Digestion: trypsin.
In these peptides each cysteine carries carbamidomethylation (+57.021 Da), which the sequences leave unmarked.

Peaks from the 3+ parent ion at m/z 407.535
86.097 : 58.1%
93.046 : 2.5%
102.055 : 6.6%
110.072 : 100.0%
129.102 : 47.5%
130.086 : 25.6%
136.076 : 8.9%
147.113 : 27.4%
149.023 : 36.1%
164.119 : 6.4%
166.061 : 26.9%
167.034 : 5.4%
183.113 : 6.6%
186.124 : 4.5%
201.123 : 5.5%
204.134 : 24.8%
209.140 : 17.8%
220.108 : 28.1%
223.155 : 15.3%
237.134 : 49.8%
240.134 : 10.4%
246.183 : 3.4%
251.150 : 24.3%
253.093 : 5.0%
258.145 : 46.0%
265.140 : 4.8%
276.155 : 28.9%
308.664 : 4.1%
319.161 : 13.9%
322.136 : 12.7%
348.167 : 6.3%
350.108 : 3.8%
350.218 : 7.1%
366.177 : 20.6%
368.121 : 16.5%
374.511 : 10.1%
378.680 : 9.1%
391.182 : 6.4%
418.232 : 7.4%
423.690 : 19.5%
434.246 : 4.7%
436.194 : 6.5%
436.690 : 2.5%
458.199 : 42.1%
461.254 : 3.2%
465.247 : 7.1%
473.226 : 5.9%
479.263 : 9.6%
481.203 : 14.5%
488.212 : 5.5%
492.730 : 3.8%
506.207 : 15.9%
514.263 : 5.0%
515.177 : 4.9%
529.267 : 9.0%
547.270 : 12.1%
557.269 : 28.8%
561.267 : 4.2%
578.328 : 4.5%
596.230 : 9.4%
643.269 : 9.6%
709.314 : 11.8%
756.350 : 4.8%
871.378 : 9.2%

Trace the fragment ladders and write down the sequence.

The uncharged mass of the precursor at m/z 407.535 (3+) is 1219.583 Da.

Beginning at water plus a proton (19.018), read the y ions from the C-terminus:
y1 147.113: +128.095 = K
y2 276.155: +129.042 = E
y3 391.182: +115.027 = D
y4 506.207: +115.025 = D
y5 643.269: +137.062 = H
y6 756.350: +113.081 = L/I
y7 871.378: +115.028 = maybe D
MH+ - last y ion: 349.21 = a gap of unknown composition

b series, N-terminal residue first, counted from a proton (1.007):
b2 237.134: +236.127 = a gap, perhaps H + V
b3 350.218: +113.084 = L/I
b4 465.247: +115.029 = maybe D
b5 578.328: +113.081 = L/I

Sequence with mass gaps: [236.127 Da]L[115.029 Da]LHDDEK. L = Leu or Ile.

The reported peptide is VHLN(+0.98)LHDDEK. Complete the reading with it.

- VH: calculated 236.127, observed 236.127
- N(+0.98): calculated 115.027, observed 115.029
The whole peptide comes to 1219.583 Da, against 1219.583 measured.

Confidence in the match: 99%
Fragment matches:
* 147.113 = y(1) +K
* 276.155 = y(2) +E
* 391.182 = y(3) +D
* 506.207 = y(4) +D
* 643.269 = y(5) +H
* 322.136 = y(5)(2+)
* 756.350 = y(6) +L
* 378.680 = y(6)(2+)
* 871.378 = y(7) +N(+0.98)
* 436.194 = y(7)(2+)
* 492.730 = y(8)(2+) +L
* 561.267 = y(9)(2+) +H
* 374.511 = y(9)(3+)
* 237.134 = b(2) +VH
* 350.218 = b(3) +L
* 465.247 = b(4) +N(+0.98)
* 578.328 = b(5) +L
* 473.226 = b(8)(2+) +HDD
* 129.102 = y(1)-H2O
* 130.086 = y(1)-NH3
* 258.145 = y(2)-H2O
* 209.140 = a(2)
* 223.155 = HL-CO internal
* 251.150 = HL internal
* 253.093 = HD internal
* 366.177 = HLN(+0.98) internal
* 368.121 = HDD internal
* 479.263 = HLN(+0.98)L internal
* 481.203 = N(+0.98)LHD internal
* 86.097 = imm. L/I
* 102.055 = imm. E
* 110.072 = imm. H